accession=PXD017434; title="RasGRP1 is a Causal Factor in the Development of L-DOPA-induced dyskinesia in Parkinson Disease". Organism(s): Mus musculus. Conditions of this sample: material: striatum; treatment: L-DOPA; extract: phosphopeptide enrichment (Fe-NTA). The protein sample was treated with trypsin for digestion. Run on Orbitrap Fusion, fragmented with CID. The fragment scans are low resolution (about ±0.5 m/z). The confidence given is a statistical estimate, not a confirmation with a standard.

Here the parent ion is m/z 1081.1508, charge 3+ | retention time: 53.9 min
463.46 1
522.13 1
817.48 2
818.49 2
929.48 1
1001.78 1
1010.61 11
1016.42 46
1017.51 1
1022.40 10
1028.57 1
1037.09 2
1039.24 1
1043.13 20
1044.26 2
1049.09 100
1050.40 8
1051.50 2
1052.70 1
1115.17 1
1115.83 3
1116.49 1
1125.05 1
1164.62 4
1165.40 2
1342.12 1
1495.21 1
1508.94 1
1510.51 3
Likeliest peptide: (+229.16)-EK(+229.16)AEEEGGSEEEGS(+79.97)DRS(+79.97)PQESK(+229.16) [30%] / (+229.16)-EK(+229.16)AEEEGGS(+79.97)EEEGSDRS(+79.97)PQESK(+229.16) [25%]
The site of the modification is ambiguous.
What each peak is under the best match: y17-H3PO4++ 1050.40, y11-H3PO4 1510.51